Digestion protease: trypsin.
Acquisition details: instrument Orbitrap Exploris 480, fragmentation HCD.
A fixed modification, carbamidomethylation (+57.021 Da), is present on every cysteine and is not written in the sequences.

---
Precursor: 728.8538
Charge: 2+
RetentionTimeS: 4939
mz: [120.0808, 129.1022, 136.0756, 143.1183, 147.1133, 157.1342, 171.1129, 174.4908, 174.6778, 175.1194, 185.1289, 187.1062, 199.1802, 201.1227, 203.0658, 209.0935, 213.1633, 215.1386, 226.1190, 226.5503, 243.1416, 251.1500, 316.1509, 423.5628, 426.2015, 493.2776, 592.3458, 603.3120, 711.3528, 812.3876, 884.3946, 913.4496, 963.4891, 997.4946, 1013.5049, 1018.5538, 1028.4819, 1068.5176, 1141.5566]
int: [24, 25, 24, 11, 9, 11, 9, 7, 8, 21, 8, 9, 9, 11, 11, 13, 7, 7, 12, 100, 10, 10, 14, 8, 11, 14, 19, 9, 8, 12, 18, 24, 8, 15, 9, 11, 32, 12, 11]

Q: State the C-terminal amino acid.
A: R, that is, arginine.

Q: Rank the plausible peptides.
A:
1) SDLIDTTEMYLR, secure, 99%

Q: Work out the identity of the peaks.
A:
imm. Y	136.0756
y1	175.1194
b2	203.0658
b3	316.1509
y5	711.3528
y6	812.3876
y7	913.4496
y8	1028.4819
y9	1141.5566

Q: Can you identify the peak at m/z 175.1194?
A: The identity of the m/z 175.1194 peak is y1: the last residue (R), charge 1+.

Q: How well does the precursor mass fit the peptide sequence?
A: The deviation from the calculated m/z of 728.8530 is +1.0 ppm.

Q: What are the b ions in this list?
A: b2 and b3.

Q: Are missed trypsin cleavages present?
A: There are none.